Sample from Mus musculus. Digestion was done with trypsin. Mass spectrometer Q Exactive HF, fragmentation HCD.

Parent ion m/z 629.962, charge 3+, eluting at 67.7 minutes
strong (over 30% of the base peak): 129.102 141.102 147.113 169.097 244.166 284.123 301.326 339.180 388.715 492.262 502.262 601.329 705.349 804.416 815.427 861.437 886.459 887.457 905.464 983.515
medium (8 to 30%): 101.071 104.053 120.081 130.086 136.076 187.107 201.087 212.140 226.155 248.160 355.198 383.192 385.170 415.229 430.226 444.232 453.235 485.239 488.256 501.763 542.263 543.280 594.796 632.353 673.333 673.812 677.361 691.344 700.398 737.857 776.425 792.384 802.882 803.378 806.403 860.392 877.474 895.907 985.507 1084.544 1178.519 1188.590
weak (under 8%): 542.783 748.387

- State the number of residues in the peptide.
  16 residues in total.

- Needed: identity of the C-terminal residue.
  The residue is lysine (K).

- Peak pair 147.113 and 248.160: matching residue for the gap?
  The residue matching the gap of 101.047 is threonine (T), residue mass 101.048.

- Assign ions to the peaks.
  {"147.11": "y1 +K", "248.16": "y2 +T", "542.26": "y4 +MY", "1084.54": "y9", "673.33": "y11^2 +NF", "802.88": "y13^2 +MQ", "860.39": "y14^2 +D", "895.91": "y15^2 +A", "169.10": "b2 +PA", "284.12": "b3 +D", "673.81": "b12^2", "129.10": "y1-18", "130.09": "y1-17", "141.10": "a2", "101.07": "imm. Q", "104.05": "imm. M", "120.08": "imm. F", "136.08": "imm. Y", "803.38": "y13^2+i"}

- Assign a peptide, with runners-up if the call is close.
  PADMQNFGLRTDMYTK
P(correct): 99%

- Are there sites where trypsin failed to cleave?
  Yes, 1; the enzyme did not cut after R10.

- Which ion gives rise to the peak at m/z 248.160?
  m/z 248.160 is y2: the last 2 residues (TK), charge 1+.

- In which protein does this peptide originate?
  SWI/SNF complex subunit SMARCC2 (Smarcc2, Q6PDG5), residues 569 to 584.

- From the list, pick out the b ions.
  b2, b3 and b12.